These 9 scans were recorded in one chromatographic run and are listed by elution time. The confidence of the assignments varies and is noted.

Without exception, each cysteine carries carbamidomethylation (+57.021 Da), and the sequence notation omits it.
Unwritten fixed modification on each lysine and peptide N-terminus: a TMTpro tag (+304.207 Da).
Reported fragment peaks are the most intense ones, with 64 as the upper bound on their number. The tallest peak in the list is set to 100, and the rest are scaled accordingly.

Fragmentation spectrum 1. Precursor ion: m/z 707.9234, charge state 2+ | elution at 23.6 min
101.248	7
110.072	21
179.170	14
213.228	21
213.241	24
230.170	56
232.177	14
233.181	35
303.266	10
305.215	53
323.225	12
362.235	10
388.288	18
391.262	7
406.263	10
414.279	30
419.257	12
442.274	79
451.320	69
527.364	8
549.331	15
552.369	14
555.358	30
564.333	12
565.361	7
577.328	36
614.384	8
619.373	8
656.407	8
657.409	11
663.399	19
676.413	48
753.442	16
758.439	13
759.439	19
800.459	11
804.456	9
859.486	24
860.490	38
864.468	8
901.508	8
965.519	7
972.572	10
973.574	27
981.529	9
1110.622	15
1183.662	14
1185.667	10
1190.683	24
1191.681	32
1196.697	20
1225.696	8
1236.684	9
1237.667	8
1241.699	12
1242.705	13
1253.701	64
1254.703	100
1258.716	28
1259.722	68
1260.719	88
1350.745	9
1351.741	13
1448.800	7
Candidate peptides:
1. HITGSYK picked at isotope +1 (95%)
Calculated mass: 1412.8273 Da
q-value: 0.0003
Peak annotations: 110.072 Imm-H; 305.215 cleaved tag; 414.279 a1; 442.274 b1; 451.320 y1; 527.364 a2; 555.358 b2; 614.384 y2; 656.407 b3; 657.409 b3 isotope; 758.439 y4; 759.439 y4 isotope; 800.459 b5; 859.486 y5; 860.490 y5 isotope; 972.572 y6; 973.574 y6 isotope

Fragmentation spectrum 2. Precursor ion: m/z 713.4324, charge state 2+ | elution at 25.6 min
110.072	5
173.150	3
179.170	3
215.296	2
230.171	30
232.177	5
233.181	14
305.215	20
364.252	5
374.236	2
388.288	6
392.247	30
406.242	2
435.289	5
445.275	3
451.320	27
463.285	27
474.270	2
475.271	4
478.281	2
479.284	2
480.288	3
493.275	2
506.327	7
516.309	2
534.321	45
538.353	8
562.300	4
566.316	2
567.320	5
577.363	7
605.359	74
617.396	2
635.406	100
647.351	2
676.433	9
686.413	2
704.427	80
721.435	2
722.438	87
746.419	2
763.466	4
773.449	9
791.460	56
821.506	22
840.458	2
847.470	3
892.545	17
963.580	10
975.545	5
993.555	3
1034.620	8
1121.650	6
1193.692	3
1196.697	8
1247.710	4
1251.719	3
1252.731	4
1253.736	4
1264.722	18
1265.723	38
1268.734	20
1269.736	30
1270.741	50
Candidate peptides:
1. SAAAVSPSK (99%)
Calculated mass: 1424.8484 Da
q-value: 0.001
Peak annotations: 305.215 cleaved tag; 364.252 a1; 392.247 b1; 435.289 a2; 445.275 b2-H2O; 451.320 y1; 463.285 b2; 506.327 a3; 516.309 b3-H2O; 534.321 b3; 538.353 y2; 577.363 a4; 605.359 b4; 617.396 y3-H2O; 635.406 y3; 676.433 a5; 686.413 b5-H2O; 704.427 b5; 722.438 y4; 763.466 a6; 773.449 b6-H2O; 791.460 b6; 821.506 y5; 892.545 y6; 963.580 y7; 975.545 b8; 1034.620 y8

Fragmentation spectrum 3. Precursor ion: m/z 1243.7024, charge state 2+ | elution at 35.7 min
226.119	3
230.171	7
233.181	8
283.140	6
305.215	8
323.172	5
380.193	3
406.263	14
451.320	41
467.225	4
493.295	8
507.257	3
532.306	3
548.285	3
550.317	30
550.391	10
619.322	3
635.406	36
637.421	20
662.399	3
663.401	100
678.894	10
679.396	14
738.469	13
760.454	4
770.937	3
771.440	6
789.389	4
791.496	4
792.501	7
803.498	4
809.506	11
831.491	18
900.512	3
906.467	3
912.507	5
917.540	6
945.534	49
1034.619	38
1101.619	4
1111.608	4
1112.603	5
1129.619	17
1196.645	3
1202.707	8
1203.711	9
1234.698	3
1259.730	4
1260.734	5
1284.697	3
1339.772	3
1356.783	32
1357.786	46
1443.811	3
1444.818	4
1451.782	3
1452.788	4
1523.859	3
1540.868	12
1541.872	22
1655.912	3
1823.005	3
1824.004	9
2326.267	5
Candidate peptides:
1. TSGLPANPSPGPAPQATSVK picked at isotope +1 (99%)
Calculated mass: 2484.3833 Da
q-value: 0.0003
Peak annotations: 226.119 int(PQ); 283.140 int(PAN); 305.215 cleaved tag; 323.172 int(PGPA); 380.193 int(PANP); 406.263 b1; 451.320 y1; 467.225 int(PANPS); 493.295 b2; 507.257 int(PSPGPA); 532.306 b3-H2O; 548.285 int(PGPAPQ); 550.317 b3; 550.391 y2; 635.406 a4; 637.421 y3; 663.401 b4; 678.894 y11^2; 679.396 y11^2 isotope; 738.469 y4; 760.454 b5; 770.937 y13^2; 771.440 y13^2 isotope; 791.496 y5-H2O; 792.501 y5-H2O isotope; 803.498 a6; 809.506 y5; 831.491 b6; 917.540 a7; 945.534 b7; 1034.619 y7; 1101.619 a9; 1111.608 b9-H2O; 1112.603 b9-H2O isotope; 1129.619 b9; 1202.707 y9; 1203.711 y9 isotope; 1234.698 prec-NH3^2; 1259.730 y10; 1260.734 y10 isotope; 1356.783 y11; 1357.786 y11 isotope; 1443.811 y12; 1444.818 y12 isotope; 1451.782 b13; 1452.788 b13 isotope; 1540.868 y13; 1541.872 y13 isotope; 1823.005 y16; 1824.004 y16 isotope

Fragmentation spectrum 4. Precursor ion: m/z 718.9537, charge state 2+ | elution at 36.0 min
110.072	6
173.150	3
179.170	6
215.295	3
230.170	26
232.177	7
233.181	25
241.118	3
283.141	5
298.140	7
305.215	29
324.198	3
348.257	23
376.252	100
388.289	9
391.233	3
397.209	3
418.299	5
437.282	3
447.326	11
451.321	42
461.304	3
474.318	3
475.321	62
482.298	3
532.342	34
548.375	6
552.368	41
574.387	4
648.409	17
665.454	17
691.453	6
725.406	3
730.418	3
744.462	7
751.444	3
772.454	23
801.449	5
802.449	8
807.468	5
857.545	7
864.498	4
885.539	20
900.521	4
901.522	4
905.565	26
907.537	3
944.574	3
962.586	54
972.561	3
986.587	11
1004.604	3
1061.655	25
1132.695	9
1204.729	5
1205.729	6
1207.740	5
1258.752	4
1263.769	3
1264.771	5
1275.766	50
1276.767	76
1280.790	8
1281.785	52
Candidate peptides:
1. AVGPE[+14.0157]ITK (90%)
Calculated mass: 1435.8896 Da
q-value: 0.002
Peak annotations: 241.118 int(PE[+14.0157]); 298.140 int(GPE[+14.0157]); 305.215 cleaved tag; 348.257 a1; 376.252 b1; 397.209 int(VGPE[+14.0157]); 447.326 a2; 451.321 y1; 475.321 b2; 532.342 b3; 552.368 y2; 665.454 y3; 744.462 a5; 772.454 b5; 857.545 a6; 885.539 b6; 905.565 y5; 944.574 y6-H2O; 962.586 y6; 986.587 b7; 1061.655 y7

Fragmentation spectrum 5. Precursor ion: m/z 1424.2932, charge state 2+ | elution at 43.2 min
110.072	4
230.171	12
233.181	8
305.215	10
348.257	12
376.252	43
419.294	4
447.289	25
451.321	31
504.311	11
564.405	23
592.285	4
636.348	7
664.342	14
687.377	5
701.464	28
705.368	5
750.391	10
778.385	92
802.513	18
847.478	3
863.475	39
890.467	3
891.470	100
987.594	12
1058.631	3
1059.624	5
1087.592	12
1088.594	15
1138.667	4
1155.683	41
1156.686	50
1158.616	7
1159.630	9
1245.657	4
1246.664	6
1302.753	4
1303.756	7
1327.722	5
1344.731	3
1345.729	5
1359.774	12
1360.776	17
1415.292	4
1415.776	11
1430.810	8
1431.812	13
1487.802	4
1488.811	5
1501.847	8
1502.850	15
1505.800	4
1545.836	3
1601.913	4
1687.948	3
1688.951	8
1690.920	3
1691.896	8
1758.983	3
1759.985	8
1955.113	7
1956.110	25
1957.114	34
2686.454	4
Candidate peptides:
1. AAGCNIPVASVAAGFPAGQTHLK picked at isotope +2 (99%)
Calculated mass: 2844.5566 Da
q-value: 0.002
Peak annotations: 110.072 Imm-H; 305.215 cleaved tag; 348.257 a1; 376.252 b1; 419.294 a2; 447.289 b2; 451.321 y1; 504.311 b3; 564.405 y2; 592.285 int(PAGQTH); 636.348 a4; 664.342 b4; 701.464 y3; 750.391 a5; 778.385 b5; 802.513 y4; 863.475 a6; 891.470 b6; 987.594 y6; 1058.631 y7; 1087.592 b8; 1088.594 b8 isotope; 1155.683 y8; 1156.686 y8 isotope; 1245.657 b10; 1246.664 b10 isotope; 1302.753 y9; 1303.756 y9 isotope; 1344.731 b11; 1345.729 b11 isotope; 1359.774 y10; 1360.776 y10 isotope; 1415.776 b12; 1430.810 y11; 1431.812 y11 isotope; 1501.847 y12; 1502.850 y12 isotope; 1687.948 y14; 1688.951 y14 isotope; 1758.983 y15; 1759.985 y15 isotope; 1955.113 y17; 1956.110 y17 isotope; 1957.114 y17 2nd isotope

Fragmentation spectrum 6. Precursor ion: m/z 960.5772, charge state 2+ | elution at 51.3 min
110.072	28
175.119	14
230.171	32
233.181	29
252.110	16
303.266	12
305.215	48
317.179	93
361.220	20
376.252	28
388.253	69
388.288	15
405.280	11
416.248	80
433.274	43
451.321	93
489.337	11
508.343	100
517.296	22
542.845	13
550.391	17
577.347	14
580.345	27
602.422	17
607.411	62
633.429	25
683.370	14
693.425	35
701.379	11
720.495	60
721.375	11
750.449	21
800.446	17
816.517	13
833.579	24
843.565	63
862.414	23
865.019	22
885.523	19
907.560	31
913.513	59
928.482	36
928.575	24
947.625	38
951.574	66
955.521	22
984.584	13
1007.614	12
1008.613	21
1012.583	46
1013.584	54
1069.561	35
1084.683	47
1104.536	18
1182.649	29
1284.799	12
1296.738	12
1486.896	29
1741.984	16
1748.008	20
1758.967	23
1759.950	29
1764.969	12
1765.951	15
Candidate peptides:
1. QFLGYVPIM[+15.9949]VK picked at isotope +1 (99%)
Calculated mass: 1918.1247 Da
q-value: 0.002
Peak annotations: 305.215 cleaved tag; 405.280 a1; 433.274 b1; 451.321 y1; 550.391 y2; 580.345 b2; 633.429 y3-CH4SO; 693.425 b3; 750.449 b4; 843.565 y5-CH4SO; 885.523 a5; 907.560 y5; 913.513 b5; 984.584 a6; 1012.583 b6; 1013.584 b6 isotope

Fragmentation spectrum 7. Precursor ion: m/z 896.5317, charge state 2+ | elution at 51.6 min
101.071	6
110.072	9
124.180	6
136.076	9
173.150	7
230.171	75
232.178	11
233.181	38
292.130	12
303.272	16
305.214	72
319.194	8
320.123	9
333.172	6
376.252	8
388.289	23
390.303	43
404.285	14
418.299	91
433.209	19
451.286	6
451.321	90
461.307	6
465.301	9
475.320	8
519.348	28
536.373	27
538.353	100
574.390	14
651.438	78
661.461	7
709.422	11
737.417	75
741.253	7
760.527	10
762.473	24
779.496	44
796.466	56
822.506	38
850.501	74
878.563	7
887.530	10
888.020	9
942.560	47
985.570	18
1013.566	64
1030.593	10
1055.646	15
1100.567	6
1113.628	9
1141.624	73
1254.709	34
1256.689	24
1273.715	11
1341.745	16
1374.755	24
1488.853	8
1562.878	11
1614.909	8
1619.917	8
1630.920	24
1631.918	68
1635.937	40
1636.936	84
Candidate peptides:
1. LTW[+31.9898]LYQLSK (90%)
Calculated mass: 1791.0428 Da
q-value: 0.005
Peak annotations: 101.071 Imm-Q; 136.076 Imm-Y; 292.130 int(YQ); 305.214 cleaved tag; 320.123 int(TW[+31.9898]); 390.303 a1; 418.299 b1; 433.209 int(TW[+31.9898]L); 451.321 y1; 519.348 b2; 538.353 y2; 651.438 y3; 709.422 a3; 737.417 b3; 762.473 y4-NH3; 779.496 y4; 822.506 a4; 850.501 b4; 887.530 prec-H2O^2; 888.020 prec-NH3^2; 942.560 y5; 985.570 a5; 1013.566 b5; 1055.646 y6; 1113.628 a6; 1141.624 b6; 1254.709 b7; 1256.689 y7-NH3; 1273.715 y7; 1341.745 b8; 1374.755 y8

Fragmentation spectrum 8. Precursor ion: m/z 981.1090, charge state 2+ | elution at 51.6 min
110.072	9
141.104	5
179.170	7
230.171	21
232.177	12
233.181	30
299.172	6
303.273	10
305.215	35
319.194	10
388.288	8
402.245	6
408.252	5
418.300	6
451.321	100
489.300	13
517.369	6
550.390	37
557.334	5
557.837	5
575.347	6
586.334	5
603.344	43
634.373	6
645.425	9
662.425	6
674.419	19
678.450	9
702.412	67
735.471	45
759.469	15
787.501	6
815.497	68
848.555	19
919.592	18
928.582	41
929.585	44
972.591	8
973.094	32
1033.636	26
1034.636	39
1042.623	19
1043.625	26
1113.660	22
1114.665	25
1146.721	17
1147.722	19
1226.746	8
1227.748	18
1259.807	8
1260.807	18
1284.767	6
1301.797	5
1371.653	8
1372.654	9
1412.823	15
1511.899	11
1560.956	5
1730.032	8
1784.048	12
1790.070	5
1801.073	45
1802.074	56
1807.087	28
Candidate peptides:
1. PSNVLINALGQVK (99%)
Calculated mass: 1960.1966 Da
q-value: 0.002
Peak annotations: 299.172 int(INA); 305.215 cleaved tag; 451.321 y1; 489.300 b2; 550.390 y2; 575.347 a3; 603.344 b3; 674.419 a4; 678.450 y3; 702.412 b4; 735.471 y4; 787.501 a5; 815.497 b5; 848.555 y5; 919.592 y6; 928.582 b6; 929.585 b6 isotope; 972.591 prec-NH3^2; 1033.636 y7; 1042.623 b7; 1113.660 b8; 1114.665 b8 isotope; 1146.721 y8; 1147.722 y8 isotope; 1226.746 b9; 1259.807 y9

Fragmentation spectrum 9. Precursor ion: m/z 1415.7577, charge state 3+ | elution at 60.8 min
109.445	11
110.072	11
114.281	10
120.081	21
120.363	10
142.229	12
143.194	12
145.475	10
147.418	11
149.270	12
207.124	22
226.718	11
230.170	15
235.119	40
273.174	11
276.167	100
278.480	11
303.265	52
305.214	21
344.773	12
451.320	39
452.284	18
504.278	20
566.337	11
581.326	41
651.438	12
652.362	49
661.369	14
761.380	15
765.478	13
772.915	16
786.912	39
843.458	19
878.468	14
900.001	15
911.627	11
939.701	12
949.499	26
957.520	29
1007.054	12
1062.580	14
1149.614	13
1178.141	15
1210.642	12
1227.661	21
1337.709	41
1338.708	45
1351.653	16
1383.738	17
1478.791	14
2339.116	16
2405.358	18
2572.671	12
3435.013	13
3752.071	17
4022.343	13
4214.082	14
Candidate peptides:
1. FEAPEALFQ[+0.9840]PHLINVEGVGVAELLFNTIQAADIDTR picked at isotope +2 (80%)
2. FEAPEALFQPHLINVEGVGVAELLFNTIQAADIDTR picked at isotope +3 (5%)
The 1 Da shift has two readings: isotope or deamidation.
Peak annotations, assuming the first: 110.072 Imm-H; 120.081 Imm-F; 207.124 int(PH-CO); 235.119 int(PH); 276.167 y2; 305.214 cleaved tag; 452.284 b1; 504.278 y4; 581.326 b2; 652.362 b3; 761.380 y7; 786.912 b11^2; 843.458 b12^2; 878.468 b5; 900.001 b13^2; 949.499 b6; 1062.580 b7; 1338.708 b9; 1383.738 b23^2

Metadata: Sample: Homo sapiens. Experimental condition: material: cells; health: childhood B cell precursor acute lymphoblastic leukemia; extract: soluble protein after heat treatment; fraction: 57. Proteins were cut into peptides with trypsin. Run on Q Exactive HF, fragmented with HCD.